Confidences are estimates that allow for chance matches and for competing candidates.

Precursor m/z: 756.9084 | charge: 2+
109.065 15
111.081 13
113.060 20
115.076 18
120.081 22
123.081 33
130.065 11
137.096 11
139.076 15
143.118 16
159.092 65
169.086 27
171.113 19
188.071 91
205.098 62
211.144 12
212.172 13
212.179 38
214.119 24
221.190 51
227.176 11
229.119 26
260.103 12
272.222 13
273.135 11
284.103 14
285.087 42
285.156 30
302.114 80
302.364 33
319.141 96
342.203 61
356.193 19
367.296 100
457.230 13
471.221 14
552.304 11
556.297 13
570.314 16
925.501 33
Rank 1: LDLLDVANAVAVNW
Match confidence: 0.90
Molecular formula: C69H109N17O21
Theoretical neutral mass: 1511.7984 Da
Mass error: +2.5 ppm
Intensity explained: 42%
Cleavages seen: 6 of 13
Precursor neutral mass: 1511.802 Da
Order not fixed by the main ion series: L1-D2, L4-D5, V6-A9, V10-V12
Fragment ions:
205.098 → y1
319.141 → y2
229.119 → b2
342.203 → b3
570.314 → b5
925.501 → b9
302.114 → y2-NH3
552.304 → b5-H2O
285.156 → int. VAN
356.193 → int. VANA
457.230 → int. DLLD
159.092 → imm. W

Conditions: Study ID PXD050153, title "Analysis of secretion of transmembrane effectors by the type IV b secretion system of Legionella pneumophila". The sample analysed here came from Legionella pneumophila. Peptides were generated by digestion with trypsin. Run on Q Exactive, fragmented with HCD.